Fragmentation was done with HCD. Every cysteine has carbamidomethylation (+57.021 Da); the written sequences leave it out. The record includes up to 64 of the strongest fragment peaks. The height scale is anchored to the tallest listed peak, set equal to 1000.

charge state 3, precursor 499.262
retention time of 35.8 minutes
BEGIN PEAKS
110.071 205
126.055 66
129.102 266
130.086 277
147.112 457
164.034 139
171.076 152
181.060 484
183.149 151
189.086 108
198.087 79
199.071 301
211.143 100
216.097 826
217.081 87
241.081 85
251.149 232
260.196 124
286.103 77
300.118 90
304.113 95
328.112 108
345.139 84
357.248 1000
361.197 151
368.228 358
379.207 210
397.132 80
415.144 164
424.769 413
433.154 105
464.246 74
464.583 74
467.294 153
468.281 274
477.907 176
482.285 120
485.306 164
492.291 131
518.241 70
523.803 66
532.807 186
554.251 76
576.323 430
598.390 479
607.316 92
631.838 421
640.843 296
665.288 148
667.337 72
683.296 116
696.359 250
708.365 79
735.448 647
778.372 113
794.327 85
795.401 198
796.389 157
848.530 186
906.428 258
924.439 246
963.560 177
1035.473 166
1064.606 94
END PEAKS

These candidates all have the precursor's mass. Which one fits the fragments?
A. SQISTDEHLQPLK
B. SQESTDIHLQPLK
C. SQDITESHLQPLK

B, namely SQESTDIHLQPLK.

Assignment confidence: confident
Ions assigned: 110.071 [Imm-H]; 129.102 [y1-18]; 130.086 [y1-17]; 147.112 [y1]; 171.076 [int ST-18]; 183.149 [int PL-28]; 189.086 [int ST]; 198.087 [b2-18]; 199.071 [b2-17]; 211.143 [int PL]; 216.097 [b2]; 217.081 [int ES]; 251.149 [int IH]; 260.196 [y2]; 286.103 [int STD-18]; 304.113 [int STD]; 328.112 [b3-17]; 345.139 [b3]; 357.248 [y3]; 368.228 [y6^2]; 379.207 [int HLQ]; 415.144 [b4-17]; 424.769 [y7^2]; 433.154 [int ESTD]; 467.294 [y4-18]; 468.281 [y4-17]; 482.285 [y8^2]; 485.306 [y4]; 492.291 [int IHLQ]; 523.803 [y9-18^2]; 532.807 [y9^2]; 576.323 [y10^2]; 598.390 [y5]; 631.838 [y11-18^2]; 640.843 [y11^2]; 696.359 [y12-17^2]; 735.448 [y6]; 848.530 [y7]; 963.560 [y8]; 1064.606 [y9]